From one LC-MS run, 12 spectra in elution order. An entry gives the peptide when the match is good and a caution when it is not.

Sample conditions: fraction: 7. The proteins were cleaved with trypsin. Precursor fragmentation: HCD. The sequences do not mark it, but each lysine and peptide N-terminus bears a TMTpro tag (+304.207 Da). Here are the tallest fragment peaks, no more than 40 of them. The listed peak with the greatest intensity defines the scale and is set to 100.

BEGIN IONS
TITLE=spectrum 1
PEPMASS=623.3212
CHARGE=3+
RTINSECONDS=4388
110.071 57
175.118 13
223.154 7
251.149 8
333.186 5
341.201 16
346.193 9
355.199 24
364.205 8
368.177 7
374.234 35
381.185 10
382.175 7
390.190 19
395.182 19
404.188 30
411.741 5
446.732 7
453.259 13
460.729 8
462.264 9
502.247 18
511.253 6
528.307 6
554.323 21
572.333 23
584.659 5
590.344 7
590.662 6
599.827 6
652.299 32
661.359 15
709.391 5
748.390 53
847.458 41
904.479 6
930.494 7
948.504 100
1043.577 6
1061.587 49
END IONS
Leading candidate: S(ph)PTHLTVSSTNALR - 99%
Bond coverage: 7 of 13
Fragment matches:
ion	m/z
immonium H	110.07
y(1)	175.12
internal HL-CO	223.15
internal HL	251.15
b(4)-H3PO4++	355.20
b(4)-H2O++	395.18
b(4)++	404.19
b(5)-H3PO4++	411.74
b(5)++	460.73
b(6)-H3PO4++	462.26
b(6)-H2O++	502.25
b(6)++	511.25
b(3)-H3PO4	572.33
precursor-H3PO4+++	590.66
y(11)++	599.83
b(3)-H2O	652.30
y(6)	661.36
b(4)-H3PO4	709.39
y(7)	748.39
y(8)	847.46
y(9)-H2O	930.49
y(9)	948.50
y(10)-H2O	1043.58
y(10)	1061.59

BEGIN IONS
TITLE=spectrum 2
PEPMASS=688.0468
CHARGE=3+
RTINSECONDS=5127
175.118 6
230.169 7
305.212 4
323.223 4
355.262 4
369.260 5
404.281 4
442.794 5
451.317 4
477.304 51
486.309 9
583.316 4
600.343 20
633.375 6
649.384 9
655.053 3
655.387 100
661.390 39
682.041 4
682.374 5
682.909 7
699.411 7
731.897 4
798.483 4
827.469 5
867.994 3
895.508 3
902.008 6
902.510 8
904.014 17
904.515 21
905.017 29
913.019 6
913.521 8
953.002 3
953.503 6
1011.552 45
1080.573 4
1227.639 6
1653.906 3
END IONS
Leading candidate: KFS(ph)PSQVPVQTR - 99%
Bond coverage: 7 of 11
Fragment matches:
ion	m/z
y(1)	175.12
intact tag	305.21
b(1)++	369.26
b(2)++	442.79
b(3)-H3PO4++	477.30
y(5)-NH3	583.32
y(5)	600.34
b(6)-H3PO4++	633.38
precursor-H3PO4+++	655.39
precursor-H2O+++	682.04
precursor-H2O+++ isotope	682.37
b(7)-H3PO4++	682.91
y(6)	699.41
b(7)++	731.90
y(7)	827.47
y(9)	1011.55
y(10)-H3PO4	1080.57
y(11)-H3PO4	1227.64

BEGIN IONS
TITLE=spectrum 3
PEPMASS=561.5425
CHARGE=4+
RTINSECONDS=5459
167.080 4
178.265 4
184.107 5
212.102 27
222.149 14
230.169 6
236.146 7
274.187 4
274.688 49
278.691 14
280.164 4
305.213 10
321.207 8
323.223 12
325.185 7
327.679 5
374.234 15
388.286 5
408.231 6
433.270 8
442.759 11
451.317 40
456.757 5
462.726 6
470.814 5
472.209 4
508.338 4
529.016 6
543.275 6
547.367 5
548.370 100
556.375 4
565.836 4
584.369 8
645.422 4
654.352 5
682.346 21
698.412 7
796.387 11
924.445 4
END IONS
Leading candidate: S(ph)PLNQGDSSTPNLPK - 90%
Bond coverage: 6 of 14
Fragment matches:
ion	m/z
internal PN-CO	184.11
internal PN	212.10
y(2)++	274.69
intact tag	305.21
internal PLN	325.19
y(1)	451.32
b(1)	472.21
y(2)	548.37
b(3)-H3PO4	584.37
a(3)	654.35
b(3)	682.35
b(4)-H3PO4	698.41
b(4)	796.39
b(5)	924.45

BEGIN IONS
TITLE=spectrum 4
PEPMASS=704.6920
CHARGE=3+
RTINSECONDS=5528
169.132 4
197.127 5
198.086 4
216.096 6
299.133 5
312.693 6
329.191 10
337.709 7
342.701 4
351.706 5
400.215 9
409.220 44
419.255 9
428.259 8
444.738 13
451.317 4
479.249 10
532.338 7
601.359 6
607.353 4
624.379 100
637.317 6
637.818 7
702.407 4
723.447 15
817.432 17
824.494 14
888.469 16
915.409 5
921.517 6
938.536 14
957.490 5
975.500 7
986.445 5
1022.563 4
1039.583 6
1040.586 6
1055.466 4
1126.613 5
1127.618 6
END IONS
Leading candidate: NLS(ph)TDASTNTVPVVGPR - 85%; alternatively NLST(ph)DASTNTVPVVGPR - 10%
Too few site-determining ions to place the modification firmly.
Bond coverage: 11 of 16
Fragment matches, assuming the first:
ion	m/z
internal VP-CO	169.13
internal VP	197.13
internal TN-H2O	198.09
internal TN	216.10
y(6)++	312.69
y(3)	329.19
b(1)	419.26
y(4)	428.26
b(2)	532.34
b(3)-H3PO4	601.36
y(6)-NH3	607.35
y(6)	624.38
b(4)-H3PO4	702.41
y(7)	723.45
b(5)-H3PO4	817.43
y(8)	824.49
b(6)-H3PO4	888.47
b(5)	915.41
y(9)-NH3	921.52
y(9)	938.54
b(7)-H3PO4	975.50
b(6)	986.45
y(10)-NH3	1022.56
y(10)	1039.58
y(10) isotope	1040.59
b(7)-H2O	1055.47
y(11)	1126.61
y(11) isotope	1127.62

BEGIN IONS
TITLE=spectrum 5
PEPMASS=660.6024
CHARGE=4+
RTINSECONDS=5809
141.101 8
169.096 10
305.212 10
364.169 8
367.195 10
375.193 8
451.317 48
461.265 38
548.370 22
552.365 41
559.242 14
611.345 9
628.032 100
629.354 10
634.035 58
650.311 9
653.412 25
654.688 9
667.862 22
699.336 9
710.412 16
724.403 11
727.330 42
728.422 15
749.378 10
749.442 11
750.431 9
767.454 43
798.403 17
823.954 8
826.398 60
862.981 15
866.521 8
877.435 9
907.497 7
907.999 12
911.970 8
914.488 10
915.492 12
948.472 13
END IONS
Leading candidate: SS(ph)PAVPAPTPEGVQAVNTTK - 75%; alternatively S(ph)SPAVPAPTPEGVQAVNTTK - 15%
Too few site-determining ions to place the modification firmly.
Fragment matches, assuming the first:
ion	m/z
internal PA-CO	141.10
internal PA	169.10
intact tag	305.21
internal PAPT	367.20
y(1)	451.32
b(2)-H3PO4	461.27
y(2)	552.37
b(2)	559.24
b(4)-H3PO4	629.35
y(3)	653.41
a(4)	699.34
y(11)++	724.40
b(4)	727.33
b(5)-H3PO4	728.42
y(4)-H2O	749.44
y(4)-NH3	750.43
y(4)	767.45
a(5)	798.40
b(5)	826.40
y(5)	866.52
y(15)++	907.50
y(15)++ isotope	908.00

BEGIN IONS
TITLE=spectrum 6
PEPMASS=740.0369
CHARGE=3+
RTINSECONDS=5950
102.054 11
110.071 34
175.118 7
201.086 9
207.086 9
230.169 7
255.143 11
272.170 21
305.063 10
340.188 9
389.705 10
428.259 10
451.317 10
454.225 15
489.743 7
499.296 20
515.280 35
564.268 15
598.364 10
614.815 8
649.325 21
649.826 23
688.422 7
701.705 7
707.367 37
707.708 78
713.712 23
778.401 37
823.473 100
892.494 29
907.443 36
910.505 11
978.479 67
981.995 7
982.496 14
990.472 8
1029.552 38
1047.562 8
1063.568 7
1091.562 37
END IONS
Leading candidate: unassigned

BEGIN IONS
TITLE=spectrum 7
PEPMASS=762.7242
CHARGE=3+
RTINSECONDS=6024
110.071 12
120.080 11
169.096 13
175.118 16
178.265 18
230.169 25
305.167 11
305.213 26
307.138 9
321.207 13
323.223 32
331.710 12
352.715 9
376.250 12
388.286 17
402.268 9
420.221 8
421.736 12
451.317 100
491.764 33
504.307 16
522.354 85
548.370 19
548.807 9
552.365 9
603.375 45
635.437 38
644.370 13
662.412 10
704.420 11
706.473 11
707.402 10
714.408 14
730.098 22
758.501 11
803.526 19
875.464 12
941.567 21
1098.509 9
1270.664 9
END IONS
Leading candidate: AGAVTS(ph)SASLSS(ph)PALAK - 20%; alternatively AGAVTS(ph)SAS(ph)LSSPALAK - 20%; alternatively AGAVTS(ph)S(ph)ASLSSPALAK - 15%; alternatively AGAVTSS(ph)ASLSS(ph)PALAK - 15%
Too few site-determining ions to place the modification firmly.
Fragment matches, assuming the first:
ion	m/z
internal PA	169.10
intact tag	305.21
b(1)	376.25
y(5)++	402.27
y(1)	451.32
b(3)	504.31
y(2)	522.35
b(4)	603.38
y(3)	635.44
b(5)	704.42
y(4)	706.47
y(5)	803.53
b(9)-H2O	1098.51

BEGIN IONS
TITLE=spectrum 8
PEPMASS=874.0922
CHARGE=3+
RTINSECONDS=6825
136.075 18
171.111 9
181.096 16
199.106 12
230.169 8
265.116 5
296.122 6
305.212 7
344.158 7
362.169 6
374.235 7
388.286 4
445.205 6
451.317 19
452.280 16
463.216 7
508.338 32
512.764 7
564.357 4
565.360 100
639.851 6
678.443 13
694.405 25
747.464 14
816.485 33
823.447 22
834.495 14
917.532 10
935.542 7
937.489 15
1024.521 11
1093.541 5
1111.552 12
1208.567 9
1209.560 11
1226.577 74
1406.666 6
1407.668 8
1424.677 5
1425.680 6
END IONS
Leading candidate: FLEENSSDPTYTSS(ph)LGGK - 95%
Bond coverage: 12 of 17
Fragment matches:
ion	m/z
immonium Y	136.08
internal LG	171.11
internal PT-H2O	181.10
internal PT	199.11
internal TY	265.12
intact tag	305.21
internal PTY-H2O	344.16
internal PTY	362.17
y(5)-H3PO4++	374.24
y(1)	451.32
b(1)	452.28
internal PTYT	463.22
y(2)	508.34
b(2)	565.36
y(4)	678.44
b(3)	694.41
y(5)-H3PO4	747.46
b(4)	823.45
y(6)-H3PO4	834.50
y(7)-H3PO4	935.54
b(5)	937.49
b(6)	1024.52
b(7)-H2O	1093.54
b(7)	1111.55
b(8)-H2O	1208.57
b(8)-NH3	1209.56
b(8)	1226.58
b(10)-H2O	1406.67
b(10)-H2O isotope	1407.67
b(10)	1424.68
b(10) isotope	1425.68

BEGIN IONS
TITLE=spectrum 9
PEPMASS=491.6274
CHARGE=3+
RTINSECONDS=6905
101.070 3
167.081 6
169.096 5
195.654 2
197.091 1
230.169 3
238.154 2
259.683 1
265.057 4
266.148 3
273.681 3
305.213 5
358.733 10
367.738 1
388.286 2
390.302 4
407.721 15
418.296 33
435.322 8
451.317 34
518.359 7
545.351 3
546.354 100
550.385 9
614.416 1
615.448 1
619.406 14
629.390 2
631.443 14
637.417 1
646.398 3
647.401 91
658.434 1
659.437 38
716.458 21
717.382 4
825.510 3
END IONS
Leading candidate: LQIPS(ph)VK - 99%
Bond coverage: 6 of 6
Fragment matches:
ion	m/z
immonium Q	101.07
internal PS(ph)	265.06
intact tag	305.21
y(4)-H3PO4++	358.73
a(1)	390.30
y(4)++	407.72
b(1)	418.30
y(1)	451.32
a(2)	518.36
b(2)	546.35
y(2)	550.39
y(3)-H3PO4	619.41
a(3)	631.44
b(3)	659.44
y(4)-H3PO4	716.46
y(3)	717.38
b(5)-H3PO4	825.51

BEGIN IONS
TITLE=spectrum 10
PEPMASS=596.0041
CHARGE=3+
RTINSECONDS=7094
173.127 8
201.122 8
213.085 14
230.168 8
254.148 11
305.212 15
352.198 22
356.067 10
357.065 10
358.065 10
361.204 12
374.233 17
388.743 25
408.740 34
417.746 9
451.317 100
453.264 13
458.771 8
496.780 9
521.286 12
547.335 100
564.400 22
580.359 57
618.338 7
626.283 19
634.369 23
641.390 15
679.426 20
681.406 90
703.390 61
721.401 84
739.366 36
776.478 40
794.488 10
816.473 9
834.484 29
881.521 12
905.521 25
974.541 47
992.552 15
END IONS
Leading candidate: S(ph)PGLLGTPDLK - 95%
Bond coverage: 6 of 10
Fragment matches:
ion	m/z
intact tag	305.21
y(4)++	388.74
y(1)	451.32
y(6)-H2O++	458.77
y(2)	564.40
b(3)	626.28
b(4)-H3PO4	641.39
y(3)	679.43
b(4)	739.37
y(4)	776.48

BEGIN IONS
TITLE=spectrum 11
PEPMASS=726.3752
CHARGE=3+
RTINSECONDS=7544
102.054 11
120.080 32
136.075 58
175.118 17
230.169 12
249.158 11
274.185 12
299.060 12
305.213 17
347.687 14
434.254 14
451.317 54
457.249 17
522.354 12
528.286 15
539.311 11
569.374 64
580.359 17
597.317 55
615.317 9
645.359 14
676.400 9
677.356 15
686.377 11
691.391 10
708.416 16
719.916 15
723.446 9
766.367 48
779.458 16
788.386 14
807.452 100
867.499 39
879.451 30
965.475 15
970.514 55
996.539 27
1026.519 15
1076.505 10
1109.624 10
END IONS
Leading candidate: EYPLYIEGSAT(ph)PVVVR - 90%; alternatively EYPLYIEGS(ph)ATPVVVR - 5%
Too few site-determining ions to place the modification firmly.
Bond coverage: 8 of 15
Fragment matches, assuming the first:
ion	m/z
immonium E	102.05
immonium Y	136.08
y(1)	175.12
y(2)	274.19
intact tag	305.21
b(1)	434.25
y(5)	569.37
b(2)	597.32
y(7)-H3PO4	723.45
a(4)	779.46
b(4)	807.45
y(9)-H3PO4	867.50
y(9)	965.48
b(5)	970.51
y(10)-H3PO4	996.54
y(10)-H2O	1076.51
y(11)-H3PO4	1109.62

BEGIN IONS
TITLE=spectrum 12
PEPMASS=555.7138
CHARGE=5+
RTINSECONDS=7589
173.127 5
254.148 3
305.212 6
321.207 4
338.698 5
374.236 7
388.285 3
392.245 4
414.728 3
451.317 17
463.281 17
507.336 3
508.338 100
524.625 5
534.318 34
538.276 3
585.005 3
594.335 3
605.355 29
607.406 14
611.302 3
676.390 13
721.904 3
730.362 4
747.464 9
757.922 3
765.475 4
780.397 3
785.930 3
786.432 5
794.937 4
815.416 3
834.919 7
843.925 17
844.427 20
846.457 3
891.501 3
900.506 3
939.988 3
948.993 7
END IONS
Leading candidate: SAAAATS(ph)PAPHLVAGPLLGTVGK - 90%; alternatively SAAAAT(ph)SPAPHLVAGPLLGTVGK - 5%
Too few site-determining ions to place the modification firmly.
Bond coverage: 13 of 22
Fragment matches, assuming the first:
ion	m/z
intact tag	305.21
y(5)-H2O++	374.24
b(1)	392.25
y(1)	451.32
b(2)	463.28
y(2)	508.34
b(3)	534.32
b(4)	605.36
y(3)	607.41
b(5)	676.39
b(12)++	730.36
y(5)-H2O	747.46
y(5)	765.48
b(15)-H3PO4++	794.94
b(14)++	815.42
b(15)-H2O++	834.92
b(15)++	843.93
b(15)++ isotope	844.43
b(7)-H3PO4	846.46
b(17)-H2O++	939.99
b(17)++	948.99